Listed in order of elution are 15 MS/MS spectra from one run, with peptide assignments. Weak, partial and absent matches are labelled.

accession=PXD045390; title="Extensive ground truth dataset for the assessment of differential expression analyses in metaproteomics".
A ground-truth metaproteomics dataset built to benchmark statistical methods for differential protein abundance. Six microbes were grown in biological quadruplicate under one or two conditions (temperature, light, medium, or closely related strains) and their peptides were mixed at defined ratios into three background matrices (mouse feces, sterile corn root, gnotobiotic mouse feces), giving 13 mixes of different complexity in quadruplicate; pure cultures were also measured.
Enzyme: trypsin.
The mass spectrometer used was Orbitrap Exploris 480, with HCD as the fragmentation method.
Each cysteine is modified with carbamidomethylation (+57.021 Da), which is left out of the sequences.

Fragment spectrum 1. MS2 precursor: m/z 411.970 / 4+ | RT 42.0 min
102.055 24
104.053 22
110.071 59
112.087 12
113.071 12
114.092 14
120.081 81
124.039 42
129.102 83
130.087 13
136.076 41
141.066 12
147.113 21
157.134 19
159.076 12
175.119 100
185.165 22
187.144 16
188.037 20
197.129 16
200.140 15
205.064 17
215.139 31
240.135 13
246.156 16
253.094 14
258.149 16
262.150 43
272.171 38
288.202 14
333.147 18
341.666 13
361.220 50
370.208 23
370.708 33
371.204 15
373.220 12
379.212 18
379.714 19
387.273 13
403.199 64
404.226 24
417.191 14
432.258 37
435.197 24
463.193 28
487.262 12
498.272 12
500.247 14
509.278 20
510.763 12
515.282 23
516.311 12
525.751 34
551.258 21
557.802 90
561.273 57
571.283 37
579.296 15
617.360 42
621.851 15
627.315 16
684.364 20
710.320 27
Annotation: 175.12 -> y(1), 272.17 -> y(2), 373.22 -> y(3), 509.28 -> y(8)++, 557.80 -> y(9)++, 621.85 -> y(10)++, 159.08 -> b(2), 627.32 -> b(6), 141.07 -> b(2)-H2O, 102.06 -> imm. E, 112.09 -> imm. R-NH3, 136.08 -> imm. Y
Candidates, best first:
1. TGNEKPPRDLYTPR with an M+1 precursor | 0.99

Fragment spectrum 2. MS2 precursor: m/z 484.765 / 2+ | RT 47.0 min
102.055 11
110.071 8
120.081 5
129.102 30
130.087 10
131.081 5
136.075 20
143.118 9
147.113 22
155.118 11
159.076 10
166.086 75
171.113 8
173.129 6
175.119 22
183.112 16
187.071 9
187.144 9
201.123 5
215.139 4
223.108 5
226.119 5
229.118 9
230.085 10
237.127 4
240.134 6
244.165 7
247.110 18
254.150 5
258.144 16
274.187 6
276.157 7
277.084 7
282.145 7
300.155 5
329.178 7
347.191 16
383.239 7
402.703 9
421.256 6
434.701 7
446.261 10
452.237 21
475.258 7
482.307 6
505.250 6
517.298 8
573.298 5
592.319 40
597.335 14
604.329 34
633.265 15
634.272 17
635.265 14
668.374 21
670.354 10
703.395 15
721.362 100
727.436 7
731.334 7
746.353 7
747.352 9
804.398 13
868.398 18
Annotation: 147.11 -> y(1), 383.24 -> y(3), 482.31 -> y(4), 597.34 -> y(5), 668.37 -> y(6), 187.07 -> b(2), 300.16 -> b(3), 129.10 -> y(1)-H2O, 130.09 -> y(1)-NH3, 282.15 -> b(3)-H2O, 102.06 -> a(1), 159.08 -> a(2), 475.26 -> precursor-H2O++, 110.07 -> imm. H
Candidates, best first:
1. EGLADVHVK with an M+1 precursor | 0.95

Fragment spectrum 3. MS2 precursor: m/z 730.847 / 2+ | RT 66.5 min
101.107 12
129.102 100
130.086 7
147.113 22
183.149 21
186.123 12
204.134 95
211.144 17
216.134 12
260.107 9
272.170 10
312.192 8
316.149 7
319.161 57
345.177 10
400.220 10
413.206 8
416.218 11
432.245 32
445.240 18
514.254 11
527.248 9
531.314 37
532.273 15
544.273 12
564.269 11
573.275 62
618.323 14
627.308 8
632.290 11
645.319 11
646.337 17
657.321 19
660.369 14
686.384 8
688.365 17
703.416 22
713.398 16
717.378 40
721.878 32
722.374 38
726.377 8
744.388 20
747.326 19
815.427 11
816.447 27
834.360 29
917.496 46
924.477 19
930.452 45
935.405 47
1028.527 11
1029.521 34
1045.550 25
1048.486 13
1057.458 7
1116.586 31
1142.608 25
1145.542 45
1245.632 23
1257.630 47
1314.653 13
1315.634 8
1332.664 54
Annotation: 747.33 -> y(7), 834.36 -> y(8), 935.41 -> y(9), 1048.49 -> y(10), 1145.54 -> y(11), 573.28 -> y(11)++, 316.15 -> b(3), 413.21 -> b(4), 564.27 -> y(11)-H2O++
Candidates, best first:
1. SDIPLTSN(deam)GEEAAR | 0.85

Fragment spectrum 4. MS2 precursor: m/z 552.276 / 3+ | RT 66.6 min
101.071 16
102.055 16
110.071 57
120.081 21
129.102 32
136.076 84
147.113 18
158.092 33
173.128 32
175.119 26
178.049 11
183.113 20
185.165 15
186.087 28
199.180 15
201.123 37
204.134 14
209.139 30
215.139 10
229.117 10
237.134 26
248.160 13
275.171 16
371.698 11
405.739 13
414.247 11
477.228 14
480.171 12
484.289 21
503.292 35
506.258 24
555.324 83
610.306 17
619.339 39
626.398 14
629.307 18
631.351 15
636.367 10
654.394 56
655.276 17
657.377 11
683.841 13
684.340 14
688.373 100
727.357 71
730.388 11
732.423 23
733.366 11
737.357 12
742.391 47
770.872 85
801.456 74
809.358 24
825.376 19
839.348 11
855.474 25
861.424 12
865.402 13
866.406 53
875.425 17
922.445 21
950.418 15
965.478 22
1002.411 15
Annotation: 175.12 -> y(1), 950.42 -> y(7), 610.31 -> y(9)++, 683.84 -> y(10)++, 727.36 -> y(11)++, 770.87 -> y(12)++, 201.12 -> b(2), 801.46 -> b(7), 158.09 -> y(1)-NH3, 183.11 -> b(2)-H2O, 173.13 -> a(2), 101.07 -> imm. Q, 102.06 -> imm. E, 120.08 -> imm. F, 136.08 -> imm. Y, 684.34 -> y(10)++ iso1
Candidates, best first:
1. LSSFLRPYEEQER with an M+1 precursor | 0.99

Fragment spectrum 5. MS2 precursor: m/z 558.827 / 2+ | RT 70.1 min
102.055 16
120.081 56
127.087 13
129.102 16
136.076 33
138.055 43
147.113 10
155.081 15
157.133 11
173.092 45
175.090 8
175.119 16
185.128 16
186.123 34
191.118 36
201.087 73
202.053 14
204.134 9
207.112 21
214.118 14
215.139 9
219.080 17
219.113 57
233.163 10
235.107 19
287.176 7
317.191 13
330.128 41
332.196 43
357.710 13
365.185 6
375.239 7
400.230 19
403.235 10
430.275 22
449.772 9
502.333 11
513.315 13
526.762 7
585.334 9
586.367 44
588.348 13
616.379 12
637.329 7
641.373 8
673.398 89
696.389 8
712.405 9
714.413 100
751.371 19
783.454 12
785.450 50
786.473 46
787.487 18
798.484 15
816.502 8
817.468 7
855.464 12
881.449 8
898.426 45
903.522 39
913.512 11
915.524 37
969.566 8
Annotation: 147.11 -> y(1), 204.13 -> y(2), 502.33 -> y(5), 714.41 -> y(7), 357.71 -> y(7)++, 785.45 -> y(8), 449.77 -> y(9)++, 969.57 -> y(10), 219.11 -> b(2), 332.20 -> b(3), 403.24 -> b(4), 913.51 -> b(9), 129.10 -> y(1)-H2O, 186.12 -> y(2)-H2O, 191.12 -> a(2), 375.24 -> a(4), 120.08 -> imm. F
Candidates, best first:
1. FALAPDKGLGK | 0.99

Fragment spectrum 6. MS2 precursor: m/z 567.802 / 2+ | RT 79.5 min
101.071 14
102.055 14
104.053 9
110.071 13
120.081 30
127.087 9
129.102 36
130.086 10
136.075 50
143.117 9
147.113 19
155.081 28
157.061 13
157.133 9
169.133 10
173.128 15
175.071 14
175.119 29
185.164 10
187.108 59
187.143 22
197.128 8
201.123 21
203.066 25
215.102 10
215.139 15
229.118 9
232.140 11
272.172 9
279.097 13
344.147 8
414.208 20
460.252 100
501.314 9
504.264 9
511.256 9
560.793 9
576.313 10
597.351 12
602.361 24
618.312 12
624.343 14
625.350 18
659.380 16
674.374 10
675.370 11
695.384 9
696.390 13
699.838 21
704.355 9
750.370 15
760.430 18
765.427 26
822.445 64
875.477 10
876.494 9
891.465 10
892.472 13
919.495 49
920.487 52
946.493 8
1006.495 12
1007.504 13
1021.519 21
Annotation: 175.12 -> y(1), 501.31 -> y(4), 602.36 -> y(5), 765.43 -> y(6), 822.45 -> y(7), 919.50 -> y(8), 460.25 -> y(8)++, 215.10 -> b(2), 187.11 -> a(2), 136.08 -> imm. Y
Candidates, best first:
1. DVPGYTNLVR with an M+1 precursor | 0.99

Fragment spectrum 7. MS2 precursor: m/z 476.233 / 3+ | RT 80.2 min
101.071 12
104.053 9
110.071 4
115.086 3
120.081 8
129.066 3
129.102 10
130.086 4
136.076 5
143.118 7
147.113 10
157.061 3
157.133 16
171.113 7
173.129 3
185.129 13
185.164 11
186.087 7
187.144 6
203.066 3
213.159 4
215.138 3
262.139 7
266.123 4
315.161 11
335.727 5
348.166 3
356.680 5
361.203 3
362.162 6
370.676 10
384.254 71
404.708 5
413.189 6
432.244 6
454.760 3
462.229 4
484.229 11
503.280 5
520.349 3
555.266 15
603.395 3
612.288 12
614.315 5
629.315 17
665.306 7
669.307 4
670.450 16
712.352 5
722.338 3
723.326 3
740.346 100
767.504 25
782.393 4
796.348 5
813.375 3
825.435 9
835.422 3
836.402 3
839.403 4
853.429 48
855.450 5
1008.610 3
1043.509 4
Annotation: 147.11 -> y(1), 262.14 -> y(2), 361.20 -> y(3), 432.24 -> y(4), 503.28 -> y(5), 665.31 -> b(6), 796.35 -> b(7), 129.10 -> y(1)-H2O, 130.09 -> y(1)-NH3, 614.32 -> y(6)-NH3, 173.13 -> a(2), 101.07 -> imm. Q, 104.05 -> imm. M
Candidates, best first:
1. SLITPEMQAAVDK and an aluminium ion in place of three protons (+23.958 Da), position not fixed by the fragments | 0.40

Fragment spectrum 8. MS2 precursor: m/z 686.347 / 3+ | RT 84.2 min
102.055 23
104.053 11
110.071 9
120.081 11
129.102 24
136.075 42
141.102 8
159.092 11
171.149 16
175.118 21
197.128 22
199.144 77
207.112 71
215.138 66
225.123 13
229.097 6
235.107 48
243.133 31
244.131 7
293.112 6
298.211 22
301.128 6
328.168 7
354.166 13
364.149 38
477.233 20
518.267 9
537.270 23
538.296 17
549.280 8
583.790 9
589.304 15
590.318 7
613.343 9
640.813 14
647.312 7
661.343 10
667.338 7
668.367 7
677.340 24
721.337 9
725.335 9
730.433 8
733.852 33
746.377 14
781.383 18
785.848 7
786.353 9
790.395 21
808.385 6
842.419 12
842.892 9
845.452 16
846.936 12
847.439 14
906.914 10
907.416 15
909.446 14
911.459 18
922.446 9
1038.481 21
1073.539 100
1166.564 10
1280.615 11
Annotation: 175.12 -> y(1), 538.30 -> y(4), 667.34 -> y(5), 781.38 -> y(6), 909.45 -> y(7), 1038.48 -> y(8), 583.79 -> y(9)++, 1280.62 -> y(10), 640.81 -> y(10)++, 733.85 -> y(11)++, 790.40 -> y(12)++, 846.94 -> y(13)++, 911.46 -> y(14)++, 235.11 -> b(2), 364.15 -> b(3), 477.23 -> b(4), 590.32 -> b(5), 725.34 -> y(11)-NH3++, 207.11 -> a(2), 102.06 -> imm. E, 136.08 -> imm. Y, 159.09 -> imm. W, 847.44 -> y(13)++ iso1
Candidates, best first:
1. AYELIWNKEQNESYLR with an M+1 precursor | 0.99

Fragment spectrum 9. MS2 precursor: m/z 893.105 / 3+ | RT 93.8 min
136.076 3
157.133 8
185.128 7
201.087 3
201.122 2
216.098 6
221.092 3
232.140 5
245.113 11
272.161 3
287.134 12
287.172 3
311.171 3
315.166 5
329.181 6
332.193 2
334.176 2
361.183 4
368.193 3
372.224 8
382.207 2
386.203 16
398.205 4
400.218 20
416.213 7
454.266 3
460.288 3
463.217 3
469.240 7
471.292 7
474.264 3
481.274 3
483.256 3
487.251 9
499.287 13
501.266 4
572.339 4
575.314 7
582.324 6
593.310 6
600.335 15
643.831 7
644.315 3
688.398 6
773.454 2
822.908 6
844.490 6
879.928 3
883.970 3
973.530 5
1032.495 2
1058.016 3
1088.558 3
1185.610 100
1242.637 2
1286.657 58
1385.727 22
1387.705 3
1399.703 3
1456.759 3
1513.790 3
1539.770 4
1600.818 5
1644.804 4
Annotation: 332.19 -> y(3), 460.29 -> y(4), 773.45 -> y(7), 1644.80 -> y(16), 822.91 -> y(16)++, 879.93 -> y(17)++, 1058.02 -> y(20)++, 221.09 -> b(2), 334.18 -> b(3), 463.22 -> b(4), 1032.50 -> b(9), 315.17 -> y(3)-NH3, 499.29 -> y(9)-H2O++, 136.08 -> imm. Y
Candidates, best first:
1. YGLEVNELNPDASSGDEIEAIKANK with an M+1 precursor | 0.45
2. YGIEVNELNPDASSGDEIEAIKANK with an M+1 precursor | 0.45

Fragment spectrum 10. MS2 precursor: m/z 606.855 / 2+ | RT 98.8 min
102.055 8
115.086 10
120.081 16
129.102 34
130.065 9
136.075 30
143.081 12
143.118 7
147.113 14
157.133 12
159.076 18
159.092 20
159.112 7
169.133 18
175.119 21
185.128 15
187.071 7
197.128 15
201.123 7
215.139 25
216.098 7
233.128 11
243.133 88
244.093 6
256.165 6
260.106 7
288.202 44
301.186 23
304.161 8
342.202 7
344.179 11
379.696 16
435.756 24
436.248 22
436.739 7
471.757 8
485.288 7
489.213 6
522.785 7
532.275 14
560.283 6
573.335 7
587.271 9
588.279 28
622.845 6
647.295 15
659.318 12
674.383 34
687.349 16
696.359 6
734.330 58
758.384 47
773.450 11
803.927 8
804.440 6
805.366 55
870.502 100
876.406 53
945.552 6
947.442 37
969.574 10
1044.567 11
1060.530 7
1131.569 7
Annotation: 175.12 -> y(1), 288.20 -> y(2), 573.34 -> y(5), 674.38 -> y(6), 773.45 -> y(7), 870.50 -> y(8), 435.76 -> y(8)++, 969.57 -> y(9), 485.29 -> y(9)++, 243.13 -> b(2), 342.20 -> b(3), 215.14 -> a(2), 102.06 -> imm. E
Candidates, best first:
1. LEVPVTGDILR with an M+1 precursor | 0.99

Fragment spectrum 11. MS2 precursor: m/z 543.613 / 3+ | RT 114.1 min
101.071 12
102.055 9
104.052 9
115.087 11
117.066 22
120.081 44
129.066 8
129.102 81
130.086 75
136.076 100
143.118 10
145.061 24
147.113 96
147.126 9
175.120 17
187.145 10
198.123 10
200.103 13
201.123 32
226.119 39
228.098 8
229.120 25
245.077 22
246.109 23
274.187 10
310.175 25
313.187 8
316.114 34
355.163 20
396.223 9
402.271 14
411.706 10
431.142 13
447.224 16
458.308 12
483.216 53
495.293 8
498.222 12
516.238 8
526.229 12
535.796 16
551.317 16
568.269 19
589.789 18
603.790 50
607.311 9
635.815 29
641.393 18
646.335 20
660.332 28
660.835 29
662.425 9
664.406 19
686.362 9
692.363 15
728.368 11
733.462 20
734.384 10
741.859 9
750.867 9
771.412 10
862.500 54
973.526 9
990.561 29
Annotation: 147.11 -> y(1), 310.18 -> y(2), 551.32 -> y(5), 664.41 -> y(6), 607.31 -> y(11)++, 635.82 -> y(12)++, 692.36 -> y(13)++, 145.06 -> b(2), 246.11 -> b(3), 129.10 -> y(1)-H2O, 130.09 -> y(1)-NH3, 228.10 -> b(3)-H2O, 117.07 -> a(2), 136.08 -> imm. Y
Candidates, best first:
1. SGTIGPSVIDIGALYK with a calcium ion in place of two protons (+37.947 Da) (unlocalised) | 0.90

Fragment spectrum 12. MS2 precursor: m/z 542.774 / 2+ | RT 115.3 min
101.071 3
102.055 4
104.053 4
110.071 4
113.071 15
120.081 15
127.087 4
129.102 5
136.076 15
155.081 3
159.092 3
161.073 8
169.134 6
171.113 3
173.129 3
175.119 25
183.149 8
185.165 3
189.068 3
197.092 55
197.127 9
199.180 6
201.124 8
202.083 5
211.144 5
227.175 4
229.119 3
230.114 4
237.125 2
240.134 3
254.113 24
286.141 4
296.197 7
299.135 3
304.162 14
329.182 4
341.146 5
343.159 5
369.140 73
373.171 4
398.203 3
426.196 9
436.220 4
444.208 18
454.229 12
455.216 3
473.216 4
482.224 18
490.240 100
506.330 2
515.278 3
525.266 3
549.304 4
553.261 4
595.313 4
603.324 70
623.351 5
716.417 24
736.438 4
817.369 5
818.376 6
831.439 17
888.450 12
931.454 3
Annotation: 175.12 -> y(1), 304.16 -> y(2), 490.24 -> y(3), 603.32 -> y(4), 831.44 -> y(6), 888.45 -> y(7), 197.09 -> b(2), 254.11 -> b(3), 369.14 -> b(4), 482.22 -> b(5), 595.31 -> b(6), 473.22 -> y(3)-NH3, 436.22 -> y(7)-NH3++, 341.15 -> a(4), 454.23 -> a(5), 199.18 -> internal LI-CO, 201.12 -> internal DL-CO, 227.18 -> internal LI, 229.12 -> internal DL, 286.14 -> internal GDL, 102.06 -> imm. E, 159.09 -> imm. W
Candidates, best first:
1. VN(-nh3)GDLIWER | 0.75

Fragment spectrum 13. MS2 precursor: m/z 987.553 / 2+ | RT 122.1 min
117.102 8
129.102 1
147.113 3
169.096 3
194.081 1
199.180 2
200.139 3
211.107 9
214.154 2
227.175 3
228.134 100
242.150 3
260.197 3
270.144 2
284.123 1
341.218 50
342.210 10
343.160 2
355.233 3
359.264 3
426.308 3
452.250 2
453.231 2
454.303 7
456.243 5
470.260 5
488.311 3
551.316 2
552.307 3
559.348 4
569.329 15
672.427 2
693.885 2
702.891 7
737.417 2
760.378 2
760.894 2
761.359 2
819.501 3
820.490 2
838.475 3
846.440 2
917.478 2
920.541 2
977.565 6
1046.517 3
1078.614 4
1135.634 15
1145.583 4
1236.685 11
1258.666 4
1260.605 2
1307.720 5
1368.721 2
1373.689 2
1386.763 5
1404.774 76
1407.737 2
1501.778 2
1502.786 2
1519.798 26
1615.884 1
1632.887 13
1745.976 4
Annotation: 147.11 -> y(1), 260.20 -> y(2), 359.26 -> y(3), 488.31 -> y(4), 559.35 -> y(5), 672.43 -> y(6), 819.50 -> y(7), 920.54 -> y(8), 977.57 -> y(9), 1078.61 -> y(10), 1135.63 -> y(11), 1236.69 -> y(12), 1307.72 -> y(13), 1404.77 -> y(14), 702.89 -> y(14)++, 1519.80 -> y(15), 1632.89 -> y(16), 1745.98 -> y(17), 228.13 -> b(2), 341.22 -> b(3), 454.30 -> b(4), 569.33 -> b(5), 737.42 -> b(7), 129.10 -> y(1)-H2O, 1386.76 -> y(14)-H2O, 693.89 -> y(14)-H2O++, 1501.78 -> y(15)-H2O, 211.11 -> b(2)-NH3, 551.32 -> b(5)-H2O, 552.31 -> b(5)-NH3, 200.14 -> a(2), 426.31 -> a(4), 169.10 -> internal PA, 199.18 -> internal IL-CO, 214.15 -> internal QI-CO, 227.18 -> internal IL, 242.15 -> internal QI, 270.14 -> internal PAT, 284.12 -> internal DPA, 355.23 -> internal QIL, 470.26 -> internal QILD, 1502.79 -> y(15)-H2O iso1
Candidates, best first:
1. VQILDPATGTGTFLAEVIK with an M+1 precursor | 0.99

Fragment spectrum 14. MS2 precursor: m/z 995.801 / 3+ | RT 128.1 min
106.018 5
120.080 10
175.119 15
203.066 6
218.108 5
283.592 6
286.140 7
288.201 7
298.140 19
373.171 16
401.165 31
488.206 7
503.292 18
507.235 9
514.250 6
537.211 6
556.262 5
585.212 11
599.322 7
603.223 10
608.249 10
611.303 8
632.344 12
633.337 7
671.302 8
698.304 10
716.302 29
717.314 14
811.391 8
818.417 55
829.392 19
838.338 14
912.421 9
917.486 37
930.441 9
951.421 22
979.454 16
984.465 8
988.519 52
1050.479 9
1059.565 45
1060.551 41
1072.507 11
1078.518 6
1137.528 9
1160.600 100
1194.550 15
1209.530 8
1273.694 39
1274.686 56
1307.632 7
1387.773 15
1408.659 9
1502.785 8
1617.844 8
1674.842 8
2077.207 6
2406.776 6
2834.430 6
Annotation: 175.12 -> y(1), 537.21 -> y(4), 608.25 -> y(5), 838.34 -> y(7), 951.42 -> y(8), 1050.48 -> y(9), 1137.53 -> y(10), 1194.55 -> y(11), 1307.63 -> y(12), 1408.66 -> y(13), 818.42 -> y(15)++, 1674.84 -> y(16)-H2O, 401.17 -> b(4)-H2O
Candidates, best first:
1. DTTTPDAM(ox)LDTLGNLTLGSVLTEASCDR with an M+2 precursor | 0.80
2. DTTTPDAM(ox)LDTLGN(deam)LTLGSVLTEASCDR with an M+1 precursor | 0.10

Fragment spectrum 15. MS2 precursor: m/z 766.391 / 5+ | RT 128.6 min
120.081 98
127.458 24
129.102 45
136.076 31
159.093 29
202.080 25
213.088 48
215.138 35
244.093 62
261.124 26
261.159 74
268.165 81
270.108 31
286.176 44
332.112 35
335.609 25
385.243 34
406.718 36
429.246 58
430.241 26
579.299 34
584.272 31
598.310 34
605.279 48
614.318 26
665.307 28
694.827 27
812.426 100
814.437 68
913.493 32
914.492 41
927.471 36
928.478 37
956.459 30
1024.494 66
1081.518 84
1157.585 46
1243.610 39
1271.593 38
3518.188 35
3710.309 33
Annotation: 261.16 -> y(2), 429.25 -> y(4), 614.32 -> y(6), 812.43 -> y(8), 406.72 -> y(8)++, 927.47 -> y(9), 1024.49 -> y(10), 1081.52 -> y(11), 286.18 -> b(3), 385.24 -> b(4), 814.44 -> b(9), 913.49 -> b(10), 1243.61 -> b(13), 129.10 -> y(1)-H2O, 268.17 -> b(3)-H2O, 202.08 -> internal SN, 213.09 -> internal PD, 215.14 -> internal TL, 244.09 -> internal NE, 270.11 -> internal GPD, 120.08 -> imm. F, 914.49 -> b(10) iso1, 928.48 -> y(9) iso1
Candidates, best first:
1. ATLVSGDGIVSNELASIAGDAVAGTLNTFGPDPTANPANK with an M+2 precursor | 0.85